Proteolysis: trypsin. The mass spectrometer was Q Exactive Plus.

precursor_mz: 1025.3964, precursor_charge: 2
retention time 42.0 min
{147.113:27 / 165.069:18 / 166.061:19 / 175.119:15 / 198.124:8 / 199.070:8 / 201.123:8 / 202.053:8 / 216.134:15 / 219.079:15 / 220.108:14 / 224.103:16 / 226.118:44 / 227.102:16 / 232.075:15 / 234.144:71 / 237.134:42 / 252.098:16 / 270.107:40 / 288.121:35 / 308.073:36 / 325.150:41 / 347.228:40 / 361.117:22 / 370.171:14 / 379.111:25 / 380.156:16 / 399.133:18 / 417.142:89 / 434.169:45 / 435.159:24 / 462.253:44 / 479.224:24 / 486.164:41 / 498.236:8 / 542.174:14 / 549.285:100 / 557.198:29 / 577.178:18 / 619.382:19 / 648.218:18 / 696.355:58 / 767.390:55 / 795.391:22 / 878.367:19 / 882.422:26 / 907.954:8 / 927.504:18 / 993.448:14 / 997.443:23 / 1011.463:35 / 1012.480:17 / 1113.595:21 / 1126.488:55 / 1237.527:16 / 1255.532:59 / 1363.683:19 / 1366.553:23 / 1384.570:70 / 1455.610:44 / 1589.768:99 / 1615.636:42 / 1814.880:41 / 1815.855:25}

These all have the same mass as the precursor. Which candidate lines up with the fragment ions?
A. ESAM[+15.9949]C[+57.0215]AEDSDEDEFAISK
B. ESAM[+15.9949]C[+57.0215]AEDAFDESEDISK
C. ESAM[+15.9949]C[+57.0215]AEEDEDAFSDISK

The answer is C. Ion matches (b and y): 9 for A, 10 for B and 16 for C.

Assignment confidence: very strong
Peak annotations: {"y1": 147.113, "b2-H2O": 199.070, "int(IS)": 201.123, "y2-H2O": 216.134, "int(AM[+15.9949])": 219.079, "int(C[+57.0215]A)": 232.075, "y2": 234.144, "b3-H2O": 270.107, "b3": 288.121, "int(M[+15.9949]C[+57.0215])": 308.073, "y3": 347.228, "int(C[+57.0215]AE)": 361.117, "int(AM[+15.9949]C[+57.0215])": 379.111, "b4-H2O": 417.142, "b4": 435.159, "y4": 462.253, "y5": 549.285, "b5-H2O": 577.178, "b6-H2O": 648.218, "y6": 696.355, "y7": 767.390, "y8": 882.422, "y9-H2O": 993.448, "y9": 1011.463, "y10": 1126.488, "y11-H2O": 1237.527, "y11": 1255.532, "y12-H2O": 1366.553, "y12": 1384.570, "y13": 1455.610, "y14": 1615.636}